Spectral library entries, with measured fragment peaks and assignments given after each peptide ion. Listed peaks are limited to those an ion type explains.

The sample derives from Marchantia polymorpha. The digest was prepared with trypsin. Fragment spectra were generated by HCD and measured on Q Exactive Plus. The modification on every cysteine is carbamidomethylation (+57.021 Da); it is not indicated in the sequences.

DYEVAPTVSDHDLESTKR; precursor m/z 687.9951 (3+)
136.08 11 immonium Y
175.12 15 y1
181.10 4 int(PT-H2O)
199.11 5 int(PT)
201.12 5 int(TV)
229.12 5 int(EV)
251.10 92 a2
279.10 38 b2
408.14 39 b3
491.29 5 y4
500.23 5 int(PTVSD)
507.20 7 b4
594.29 7 y10++
685.34 4 y12-H2O++
694.34 9 y12++
733.41 6 y6
733.86 9 y13-H2O++
742.87 100 y13++
769.39 6 y14-H2O++
778.39 67 y14++
827.92 22 y15++
848.44 6 y7
883.44 9 y16-H2O++
892.44 19 y16++
985.51 15 y8
1100.52 4 y9
1187.56 17 y10
1286.62 4 y11
Chance of being right: 99%

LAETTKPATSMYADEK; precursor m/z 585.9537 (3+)
102.06 12 immonium E
129.10 100 y1-H2O
136.08 13 immonium Y
147.11 22 y1
157.13 59 a2
185.13 46 b2
258.14 25 y2-H2O
276.15 22 y2
327.20 41 int(TKP)
462.22 11 y4
625.28 17 y5
777.36 13 y14-H2O++
786.37 17 y14++
821.88 20 y15++
843.36 10 y7
1112.49 70 y10
Chance of being right: 99%

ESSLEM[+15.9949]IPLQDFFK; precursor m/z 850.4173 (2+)
120.08 8 immonium F
129.10 9 y1-H2O
147.11 8 y1
173.13 4 int(SL-CO)
201.12 4 int(SL)
243.13 6 int(LE)
259.07 5 int(EM[+15.9949]-H2O)
277.08 7 int(EM[+15.9949])
286.10 10 b3-H2O
294.18 5 y2
304.11 6 b3
339.20 4 int(PLQ)
390.17 9 int(LEM[+15.9949])
399.18 11 b4-H2O
441.25 5 y3
454.23 6 int(PLQD)
528.23 8 b5-H2O
546.23 4 b5
556.27 8 y4
601.29 5 int(PLQDF)
675.26 11 b6-H2O
684.33 5 y5
693.27 6 b6
748.37 5 int(PLQDFF)
797.41 5 y6
818.41 4 p-CH4SO++
894.47 100 y7
1007.55 17 y8
1154.59 15 y9
1219.62 5 y10-CH4SO
1283.63 15 y10
Chance of being right: 99%

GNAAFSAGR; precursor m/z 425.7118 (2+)
112.09 3 immonium R-NH3
115.09 5 int(AA-CO)
120.08 18 immonium F
143.08 4 int(AA)
144.08 3 a2
155.04 16 b2-NH3
158.09 7 y1-NH3
172.07 71 b2
175.12 14 y1
198.09 13 int(SAG-H2O)
215.11 8 a3
216.10 3 int(SAG)
225.10 3 b3-H2O
226.08 11 b3-NH3
232.14 5 y2
243.11 43 b3
286.15 8 y3-NH3
297.12 12 b4-NH3
303.18 12 y3
314.15 6 b4
390.21 48 y4
519.27 4 y5-H2O
520.25 4 y5-NH3
537.28 100 y5
608.31 53 y6
679.35 32 y7
Chance of being right: 99%

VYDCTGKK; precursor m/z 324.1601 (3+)
129.10 22 y1-H2O
130.09 7 y1-NH3
133.04 6 immonium C(cam)
136.08 100 immonium Y
147.11 9 y1
159.08 2 int(TG)
186.12 7 int(GK)
235.14 8 a2
248.07 2 int(DC-CO)
251.10 11 int(YD-CO)
275.21 3 y2
276.06 3 int(DC)
279.10 8 int(YD)
287.17 3 int(TGK)
297.16 5 y5++
332.23 7 y3
354.67 10 y6++
427.69 2 y7-NH3++
433.28 12 y4
436.20 10 y7++
593.31 18 y5
690.32 3 y6-H2O
708.33 27 y6
Chance of being right: 99%